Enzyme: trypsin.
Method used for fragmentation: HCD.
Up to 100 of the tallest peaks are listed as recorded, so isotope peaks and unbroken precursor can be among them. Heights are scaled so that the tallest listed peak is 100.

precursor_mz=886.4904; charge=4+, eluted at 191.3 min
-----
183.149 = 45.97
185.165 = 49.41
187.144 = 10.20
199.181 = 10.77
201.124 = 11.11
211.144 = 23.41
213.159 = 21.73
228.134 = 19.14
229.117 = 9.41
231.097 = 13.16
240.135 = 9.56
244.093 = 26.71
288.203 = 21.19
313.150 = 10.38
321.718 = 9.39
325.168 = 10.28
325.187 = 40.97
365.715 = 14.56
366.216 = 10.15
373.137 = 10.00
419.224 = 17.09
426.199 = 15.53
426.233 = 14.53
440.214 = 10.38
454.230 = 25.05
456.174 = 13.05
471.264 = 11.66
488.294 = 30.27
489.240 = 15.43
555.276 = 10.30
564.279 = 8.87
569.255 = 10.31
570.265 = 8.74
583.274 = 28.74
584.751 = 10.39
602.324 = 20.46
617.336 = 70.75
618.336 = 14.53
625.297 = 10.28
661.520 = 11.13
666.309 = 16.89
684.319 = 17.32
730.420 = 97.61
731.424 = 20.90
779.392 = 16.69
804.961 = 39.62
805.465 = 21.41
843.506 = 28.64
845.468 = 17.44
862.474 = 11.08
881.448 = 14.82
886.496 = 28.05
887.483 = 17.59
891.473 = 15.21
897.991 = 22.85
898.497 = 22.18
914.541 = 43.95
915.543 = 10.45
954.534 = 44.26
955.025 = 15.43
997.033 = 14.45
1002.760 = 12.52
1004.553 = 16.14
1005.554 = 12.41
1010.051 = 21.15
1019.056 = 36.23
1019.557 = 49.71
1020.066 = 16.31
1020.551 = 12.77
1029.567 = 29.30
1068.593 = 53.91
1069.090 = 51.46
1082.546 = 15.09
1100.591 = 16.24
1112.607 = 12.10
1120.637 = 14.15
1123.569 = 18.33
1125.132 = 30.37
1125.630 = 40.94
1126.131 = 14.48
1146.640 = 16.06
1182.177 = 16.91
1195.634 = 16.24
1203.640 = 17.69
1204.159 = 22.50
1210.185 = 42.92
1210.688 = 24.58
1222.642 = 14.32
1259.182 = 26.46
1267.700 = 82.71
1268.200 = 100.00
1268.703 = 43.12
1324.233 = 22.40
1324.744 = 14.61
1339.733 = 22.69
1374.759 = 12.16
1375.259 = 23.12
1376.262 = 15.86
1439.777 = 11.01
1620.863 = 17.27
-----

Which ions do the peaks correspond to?
y4	488.29
y5 +E	617.34
y6 +L	730.42
y6^2+	365.72
y7 +I	843.51
y8 +A	914.54
y9 +D	1029.57
y13	1339.73
y15^2+ +RI	804.96
y16^2+ +D	862.47
y17^2+ +A	897.99
y18^2+ +L	954.53
y19^2+ +E	1019.06
y20^2+ +V	1068.59
y21^2+ +L	1125.13
y23^2+ +GL	1210.19
y24^2+ +N(deam)	1267.70
y24^3+	845.47
y25^2+ +I	1324.23
y26^2+ +T	1374.76
b2 +IV	213.16
b31^2+	1620.86
y4-NH3	471.26
y19-H2O^2+	1010.05
y24-NH3^2+	1259.18
a2	185.17
int. PL-CO	183.15
int. IN(deam)-CO	201.12
int. PL	211.14
int. LN	228.13
int. IN(deam)	229.12
int. ET	231.10
int. PAA	240.14
int. NE	244.09
int. PLN	325.19
int. NEE	373.14
int. PAAAD	426.20
int. PLNE	454.23
int. PLNEE	583.27
int. PLNEET	684.32
y6^2+ isotope	366.22
y5 isotope	618.34
y6 isotope	731.42
y15^2+ isotope	805.47
y17^2+ isotope	898.50
y8 isotope	915.54
y19^2+ isotope	1019.56
y19^2+ 2nd isotope	1020.07
y20^2+ isotope	1069.09
y21^2+ isotope	1125.63
y21^2+ 2nd isotope	1126.13
y23^2+ isotope	1210.69
y24^2+ isotope	1268.20
y24^2+ 2nd isotope	1268.70
y25^2+ isotope	1324.74
y26^2+ isotope	1375.26

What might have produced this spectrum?
1) IVPLNEETIN(deam)GLLVELADRIPAAADAILEANRK (high)